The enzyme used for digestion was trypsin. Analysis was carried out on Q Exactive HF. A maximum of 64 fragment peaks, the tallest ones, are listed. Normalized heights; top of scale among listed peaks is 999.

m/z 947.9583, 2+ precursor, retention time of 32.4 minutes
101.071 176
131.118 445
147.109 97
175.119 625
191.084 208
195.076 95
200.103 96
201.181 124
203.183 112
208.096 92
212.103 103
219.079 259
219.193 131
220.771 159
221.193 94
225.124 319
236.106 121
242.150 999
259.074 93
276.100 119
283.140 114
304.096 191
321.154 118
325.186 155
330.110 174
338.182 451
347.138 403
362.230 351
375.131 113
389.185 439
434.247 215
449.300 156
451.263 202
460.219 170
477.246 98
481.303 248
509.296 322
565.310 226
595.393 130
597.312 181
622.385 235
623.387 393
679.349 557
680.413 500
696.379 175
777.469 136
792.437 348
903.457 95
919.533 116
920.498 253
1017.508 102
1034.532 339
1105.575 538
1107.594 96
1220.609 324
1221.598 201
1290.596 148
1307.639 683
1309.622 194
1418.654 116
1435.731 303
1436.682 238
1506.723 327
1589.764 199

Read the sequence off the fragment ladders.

Precursor m/z 947.9583 at 2+ works out to 1893.902 Da neutral mass.

For the y series, read from the C-terminus and start from water plus a proton (19.018):
y1 175.119: +156.101 = R
y2 338.182: +163.063 = Y
y3 451.263: +113.081 = L/I
y4 565.310: +114.047 = N
y5 679.349: +114.039 = N
y6 792.437: +113.088 = L/I
y7 920.498: +128.061 = Q
y8 1034.532: +114.034 = N
y9 1105.575: +71.043 = A
y10 1220.609: +115.034 = D
y11 1307.639: +87.030 = S
y13 1506.723: +199.084 = perhaps A + Q (order unknown)
From the last y ion to the whole peptide (MH+): 388.19 = a gap, not read here

We read the b series from the N-terminus, starting from a proton (1.007):
b2 242.150: +241.143 = perhaps L/I + Q (order unknown)
b3 389.185: +147.035 = M(+15.99)
b4 460.219: +71.034 = A

b 460.219 plus y 1307.639 differs from the neutral mass plus two protons by 128.06 = Q

So far the sequence reads (241.143 Da)M(+15.99)AQSDANQLNNLYR, with masses in place of the unread parts. L stands for leucine or isoleucine, which have the same mass.

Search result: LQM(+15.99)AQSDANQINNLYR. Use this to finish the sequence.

241.143: LQ, 241.143 by calculation
Total: 1893.900 Da calculated, 1893.902 Da from the precursor.

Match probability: 99%
Explained peaks: y1 = 175.119 | y2 = 338.182 | y3 = 451.263 | y4 = 565.310 | y5 = 679.349 | y6 = 792.437 | y7 = 920.498 | y8 = 1034.532 | y9 = 1105.575 | y10 = 1220.609 | y11 = 1307.639 | y13 = 1506.723 | b2 = 242.150 | b3 = 389.185 | b4 = 460.219 | y2-NH3 = 321.154 | y3-NH3 = 434.247 | y7-NH3 = 903.457 | y8-NH3 = 1017.508 | y11-NH3 = 1290.596 | y12-NH3 = 1418.654 | y14-CH4SO = 1589.764 | b2-NH3 = 225.124 | b3-CH4SO = 325.186 | M(+15.99)A-CO internal = 191.084 | AQ internal = 200.103 | M(+15.99)A internal = 219.079 | QM(+15.99) internal = 276.100 | QM(+15.99)A internal = 347.138 | imm. Q = 101.071